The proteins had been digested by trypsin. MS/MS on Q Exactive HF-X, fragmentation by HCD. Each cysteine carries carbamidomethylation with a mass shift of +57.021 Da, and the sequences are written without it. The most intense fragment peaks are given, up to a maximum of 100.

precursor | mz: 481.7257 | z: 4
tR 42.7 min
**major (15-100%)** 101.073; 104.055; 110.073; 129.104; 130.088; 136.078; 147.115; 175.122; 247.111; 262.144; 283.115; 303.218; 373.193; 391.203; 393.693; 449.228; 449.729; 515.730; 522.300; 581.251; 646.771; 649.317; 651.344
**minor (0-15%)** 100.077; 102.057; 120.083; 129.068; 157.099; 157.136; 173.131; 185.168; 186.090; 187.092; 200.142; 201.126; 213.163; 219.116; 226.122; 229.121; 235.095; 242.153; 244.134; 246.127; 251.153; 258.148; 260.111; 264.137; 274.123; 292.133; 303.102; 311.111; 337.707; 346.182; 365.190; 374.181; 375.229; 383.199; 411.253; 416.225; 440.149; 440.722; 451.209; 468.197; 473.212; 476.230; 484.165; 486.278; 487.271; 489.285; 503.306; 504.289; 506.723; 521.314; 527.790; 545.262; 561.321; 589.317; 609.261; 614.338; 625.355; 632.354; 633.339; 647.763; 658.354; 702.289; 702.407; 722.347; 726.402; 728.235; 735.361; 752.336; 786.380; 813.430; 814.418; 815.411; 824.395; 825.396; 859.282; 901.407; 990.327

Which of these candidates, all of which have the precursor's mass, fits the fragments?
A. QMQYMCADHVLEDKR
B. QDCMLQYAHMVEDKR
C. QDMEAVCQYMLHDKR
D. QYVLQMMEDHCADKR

Option: D; peptide: QYVLQMMEDHCADKR. b and y ions with a match: 3 for A, 2 for B, 2 for C and 14 for D.

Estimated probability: 0.99
Explained peaks: 101.07 (a1) | 102.06 (Imm-E) | 104.06 (Imm-M) | 110.07 (Imm-H) | 136.08 (Imm-Y) | 175.12 (y1) | 264.14 (a2) | 274.12 (b2-18) | 292.13 (b2) | 303.22 (y2) | 373.19 (b3-18) | 374.18 (b3-17) | 391.20 (b3) | 393.69 (y6^2+) | 451.21 (y7^2+) | 484.17 (DHCA internal) | 486.28 (b4-18) | 489.29 (y4) | 504.29 (b4) | 506.72 (y8-18^2+) | 515.73 (y8^2+) | 581.25 (y9^2+) | 614.34 (b5-18) | 632.35 (b5) | 646.77 (y10^2+) | 649.32 (y5) | 702.29 (y11-17^2+) | 786.38 (y6) | 901.41 (y7)